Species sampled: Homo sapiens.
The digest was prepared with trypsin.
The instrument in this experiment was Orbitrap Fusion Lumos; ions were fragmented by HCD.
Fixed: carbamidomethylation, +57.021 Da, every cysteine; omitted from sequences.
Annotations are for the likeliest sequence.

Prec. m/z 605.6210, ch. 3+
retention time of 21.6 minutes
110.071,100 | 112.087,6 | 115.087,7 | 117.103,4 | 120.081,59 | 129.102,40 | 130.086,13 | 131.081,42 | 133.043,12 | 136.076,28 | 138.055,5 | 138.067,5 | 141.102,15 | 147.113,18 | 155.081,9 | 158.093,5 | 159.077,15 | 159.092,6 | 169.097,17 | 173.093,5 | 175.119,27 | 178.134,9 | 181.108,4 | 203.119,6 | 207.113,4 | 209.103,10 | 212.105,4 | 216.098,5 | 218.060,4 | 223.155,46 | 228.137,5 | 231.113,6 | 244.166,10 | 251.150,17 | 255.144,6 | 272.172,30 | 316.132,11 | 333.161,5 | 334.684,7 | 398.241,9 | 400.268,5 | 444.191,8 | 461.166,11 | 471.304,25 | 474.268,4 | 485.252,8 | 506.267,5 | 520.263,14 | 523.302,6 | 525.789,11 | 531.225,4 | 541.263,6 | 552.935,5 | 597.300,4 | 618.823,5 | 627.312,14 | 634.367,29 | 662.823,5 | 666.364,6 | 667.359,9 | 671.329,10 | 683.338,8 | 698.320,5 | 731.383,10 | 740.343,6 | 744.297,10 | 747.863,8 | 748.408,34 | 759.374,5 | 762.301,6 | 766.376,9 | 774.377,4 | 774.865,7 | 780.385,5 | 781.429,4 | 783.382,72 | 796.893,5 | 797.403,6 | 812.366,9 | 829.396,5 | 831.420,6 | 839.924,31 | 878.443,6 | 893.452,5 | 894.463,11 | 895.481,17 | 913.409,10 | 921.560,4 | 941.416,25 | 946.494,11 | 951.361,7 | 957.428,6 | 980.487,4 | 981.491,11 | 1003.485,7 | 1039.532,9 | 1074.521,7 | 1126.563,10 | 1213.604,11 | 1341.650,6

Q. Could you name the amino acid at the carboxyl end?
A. Lysine (K)

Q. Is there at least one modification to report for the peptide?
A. Yes, it has oxidation on M5.

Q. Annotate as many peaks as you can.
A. 147.11: y1; 244.17: y2; 400.27: y3; 471.30: y4; 634.37: y5; 748.41: y6; 895.48: y7; 1039.53: y9; 520.26: y9++; 1126.56: y10; 1213.60: y11; 1341.65: y12; 671.33: y12++; 552.94: y15+++; 159.08: b2; 129.10: y1-H2O; 130.09: y1-NH3; 731.38: y6-NH3; 878.44: y7-NH3; 662.82: y12-NH3++; 131.08: a2; 228.14: a3; 316.13: PAM(+15.99) internal; 444.19: PAM(+15.99)Q internal; 531.23: PAM(+15.99)QS internal; 112.09: imm R-NH3; 120.08: imm F; 136.08: imm Y

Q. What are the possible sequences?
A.
* SAPAM(+15.99)QSSGSFNYARPK	0.99